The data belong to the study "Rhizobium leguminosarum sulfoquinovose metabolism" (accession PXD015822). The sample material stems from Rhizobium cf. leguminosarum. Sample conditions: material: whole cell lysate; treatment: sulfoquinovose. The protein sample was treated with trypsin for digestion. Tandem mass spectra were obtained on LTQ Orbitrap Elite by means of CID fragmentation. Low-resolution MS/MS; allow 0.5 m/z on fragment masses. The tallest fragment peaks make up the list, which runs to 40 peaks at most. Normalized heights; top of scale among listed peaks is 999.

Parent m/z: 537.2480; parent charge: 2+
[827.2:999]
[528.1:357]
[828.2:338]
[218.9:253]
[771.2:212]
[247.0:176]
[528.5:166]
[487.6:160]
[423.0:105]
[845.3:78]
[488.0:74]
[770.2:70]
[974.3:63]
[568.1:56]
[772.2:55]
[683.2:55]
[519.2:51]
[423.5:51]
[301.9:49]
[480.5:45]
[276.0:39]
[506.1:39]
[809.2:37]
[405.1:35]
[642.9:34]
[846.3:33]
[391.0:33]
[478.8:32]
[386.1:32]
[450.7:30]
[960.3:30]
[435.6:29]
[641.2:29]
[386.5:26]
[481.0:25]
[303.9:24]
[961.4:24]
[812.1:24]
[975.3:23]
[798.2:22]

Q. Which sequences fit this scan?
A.
1) VFGSDYETR (prob. 99%)

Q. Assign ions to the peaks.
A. y7+ = 827.2; parent-H2O++ = 528.1; y7+ iso1 = 828.2; a2+ = 218.9; b2+ = 247.0; y8++ = 487.6; b5-H2O+ = 488.0; y8+ = 974.3; y4+ = 568.1; y5+ = 683.2; b5+ = 506.1; y7-H2O+ = 809.2; y3+ = 405.1; b4+ = 391.0; a6+ = 641.2; b3+ = 303.9; y8+ iso1 = 975.3; b7+ = 798.2